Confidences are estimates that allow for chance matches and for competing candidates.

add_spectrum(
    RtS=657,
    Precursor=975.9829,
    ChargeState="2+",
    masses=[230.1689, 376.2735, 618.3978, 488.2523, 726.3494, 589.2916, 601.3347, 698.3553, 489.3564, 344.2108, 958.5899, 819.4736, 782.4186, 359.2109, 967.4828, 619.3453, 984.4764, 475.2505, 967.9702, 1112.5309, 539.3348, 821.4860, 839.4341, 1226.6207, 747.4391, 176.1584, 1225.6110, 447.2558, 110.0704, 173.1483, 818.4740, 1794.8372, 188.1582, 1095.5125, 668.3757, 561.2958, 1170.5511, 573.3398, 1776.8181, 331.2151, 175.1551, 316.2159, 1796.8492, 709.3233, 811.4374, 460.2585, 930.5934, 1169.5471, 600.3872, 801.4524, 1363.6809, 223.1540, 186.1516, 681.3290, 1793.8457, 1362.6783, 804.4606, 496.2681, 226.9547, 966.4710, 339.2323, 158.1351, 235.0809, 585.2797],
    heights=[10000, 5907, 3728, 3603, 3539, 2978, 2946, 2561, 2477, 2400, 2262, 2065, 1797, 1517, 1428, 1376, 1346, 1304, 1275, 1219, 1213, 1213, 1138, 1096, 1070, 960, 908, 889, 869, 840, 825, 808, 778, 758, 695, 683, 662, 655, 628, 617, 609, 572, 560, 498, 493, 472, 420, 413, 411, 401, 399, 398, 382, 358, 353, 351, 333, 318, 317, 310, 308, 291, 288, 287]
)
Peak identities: 230.1689 (tag ion), 376.2735 (y1), 726.3494 (b4), 589.2916 (b3), 698.3553 (a4), 344.2108 (b1), 782.4186 (y4), 967.4828 (b6), 984.4764 (y6), 475.2505 (b2), 1112.5309 (y7), 539.3348 (y2), 839.4341 (b5), 1226.6207 (y8 iso1), 1225.6110 (y8), 447.2558 (a2), 110.0704 (imm(H)), 1095.5125 (y7-NH3), 668.3757 (y3), 561.2958 (a3), 316.2159 (a1), 709.3233 (b4-NH3), 811.4374 (a5), 1169.5471 (b8), 1363.6809 (y9 iso1), 1362.6783 (y9), 966.4710 (y6-H2O), 585.2797 (b8^2)
Proposed peptide: (tmt)-NMNHIQSDNEYK(tmt)
How sure: very strong, 99%
Modified residues: a TMT 6/10/11-plex tag on the N-terminus and a TMT 6/10/11-plex tag on K12; Calculated monoisotopic mass: 1949.9671 Da; Explained intensity: 56%; Residues whose order the peaks leave open: S7-D8

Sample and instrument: The protein sample was treated with trypsin for digestion. The fragments were produced by HCD.